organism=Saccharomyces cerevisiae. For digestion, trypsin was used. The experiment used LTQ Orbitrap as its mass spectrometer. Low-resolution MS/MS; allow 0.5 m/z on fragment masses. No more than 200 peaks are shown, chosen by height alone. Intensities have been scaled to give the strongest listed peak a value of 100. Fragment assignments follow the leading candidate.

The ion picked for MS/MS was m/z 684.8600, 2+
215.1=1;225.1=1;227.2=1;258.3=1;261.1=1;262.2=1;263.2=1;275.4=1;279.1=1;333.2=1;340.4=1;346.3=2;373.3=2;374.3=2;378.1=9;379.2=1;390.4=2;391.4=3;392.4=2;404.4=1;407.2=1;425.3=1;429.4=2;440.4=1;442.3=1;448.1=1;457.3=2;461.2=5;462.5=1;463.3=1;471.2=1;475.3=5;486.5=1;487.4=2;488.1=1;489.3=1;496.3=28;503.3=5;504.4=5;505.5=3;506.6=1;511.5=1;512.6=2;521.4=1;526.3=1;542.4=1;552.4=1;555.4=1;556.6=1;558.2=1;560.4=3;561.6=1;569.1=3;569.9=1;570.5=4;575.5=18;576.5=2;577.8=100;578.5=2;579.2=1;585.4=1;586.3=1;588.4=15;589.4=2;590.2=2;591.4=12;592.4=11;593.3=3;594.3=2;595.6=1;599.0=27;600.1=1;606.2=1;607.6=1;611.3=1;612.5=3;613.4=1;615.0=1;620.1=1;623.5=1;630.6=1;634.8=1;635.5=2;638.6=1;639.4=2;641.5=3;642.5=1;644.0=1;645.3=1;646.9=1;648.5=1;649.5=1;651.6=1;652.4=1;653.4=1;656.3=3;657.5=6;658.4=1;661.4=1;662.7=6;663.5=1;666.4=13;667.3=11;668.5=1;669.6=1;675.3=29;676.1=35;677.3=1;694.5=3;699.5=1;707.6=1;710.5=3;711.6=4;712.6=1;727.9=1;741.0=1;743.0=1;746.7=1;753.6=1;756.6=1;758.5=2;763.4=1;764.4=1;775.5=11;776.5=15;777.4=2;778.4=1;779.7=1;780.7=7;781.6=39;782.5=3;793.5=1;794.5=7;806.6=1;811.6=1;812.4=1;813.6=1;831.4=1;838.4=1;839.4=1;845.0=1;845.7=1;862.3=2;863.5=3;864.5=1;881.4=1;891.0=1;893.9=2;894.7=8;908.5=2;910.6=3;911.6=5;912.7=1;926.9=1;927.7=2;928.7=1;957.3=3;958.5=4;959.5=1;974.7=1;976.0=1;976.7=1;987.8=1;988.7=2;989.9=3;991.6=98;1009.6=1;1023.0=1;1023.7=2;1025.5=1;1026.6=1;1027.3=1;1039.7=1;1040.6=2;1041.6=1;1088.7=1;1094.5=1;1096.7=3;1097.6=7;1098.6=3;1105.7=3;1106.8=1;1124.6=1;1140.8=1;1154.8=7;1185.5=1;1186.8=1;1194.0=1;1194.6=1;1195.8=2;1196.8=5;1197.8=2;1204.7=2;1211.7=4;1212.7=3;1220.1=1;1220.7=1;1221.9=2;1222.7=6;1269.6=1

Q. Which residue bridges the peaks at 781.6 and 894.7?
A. The interval measures 113.1 and matches leucine or isoleucine (L/I), residue mass 113.1.

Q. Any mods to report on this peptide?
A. Yes; a heavy SILAC label on K12.

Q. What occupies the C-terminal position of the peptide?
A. K, that is, lysine.

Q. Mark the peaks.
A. 694.5 -> y6; 781.6 -> y7; 391.4 -> y7²⁺; 894.7 -> y8; 991.6 -> y9; 496.3 -> y9²⁺; 1154.8 -> y10; 577.8 -> y10²⁺; 635.5 -> y11²⁺; 378.1 -> b3; 475.3 -> b4; 588.4 -> b5; 675.3 -> b6; 570.5 -> b5-H2O; 657.5 -> b6-H2O; 560.4 -> a5; 676.1 -> precursor-H2O²⁺; 379.2 -> b3 iso1; 589.4 -> b5 iso1; 658.4 -> b6-H2O iso1; 782.5 -> y7 iso1

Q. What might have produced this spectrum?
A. VDYPISLNDAQK(+6.02), 99%

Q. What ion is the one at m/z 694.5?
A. What appears at m/z 694.5 is y6, namely the last 6 residues (LNDAQK), charge 1+.

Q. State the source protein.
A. Protein SIS1 (SIS1, P25294), residues 334 to 345.